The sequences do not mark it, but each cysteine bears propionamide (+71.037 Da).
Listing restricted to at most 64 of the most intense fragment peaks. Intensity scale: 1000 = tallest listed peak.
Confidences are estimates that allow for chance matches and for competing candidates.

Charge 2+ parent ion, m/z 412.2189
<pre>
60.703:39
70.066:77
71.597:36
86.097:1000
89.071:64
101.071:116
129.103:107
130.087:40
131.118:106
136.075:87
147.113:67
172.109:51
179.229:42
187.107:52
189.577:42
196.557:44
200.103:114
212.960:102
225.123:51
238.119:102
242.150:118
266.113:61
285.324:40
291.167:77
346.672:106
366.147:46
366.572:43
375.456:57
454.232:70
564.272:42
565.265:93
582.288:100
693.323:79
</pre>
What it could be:
1) IQQYSGK (good, 95%)
Calculated monoisotopic mass: 822.4236 Da
Share of listed intensity explained: 66%
Cleavages seen: 4 of 6
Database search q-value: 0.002
Protein match: Transmembrane protein 186 (TMEM186, Q5EA03)
Protein's organism: Bos taurus
Observed mass: 822.423 Da
Fragment ions: 147.113 y1 +K, 291.167 y3 +SG, 454.232 y4 +Y, 582.288 y5 +Q, 242.150 b2 +IQ, 129.103 y1-H2O, 130.087 y1-NH3, 187.107 y2-NH3, 565.265 y5-NH3, 693.323 y6-NH3, 346.672 y6-H2O 2+, 225.123 b2-NH3, 86.097 immonium L/I, 101.071 immonium Q, 136.075 immonium Y

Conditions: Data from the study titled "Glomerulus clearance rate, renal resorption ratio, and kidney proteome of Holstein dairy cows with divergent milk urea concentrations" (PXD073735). The sample was taken from Bos taurus. Sample conditions: strain: German Holstein; material: kidney cortex and medulla; medium: total mixed ration, 15% crude protein. For digestion, trypsin was used. Acquisition was done on Q Exactive HF.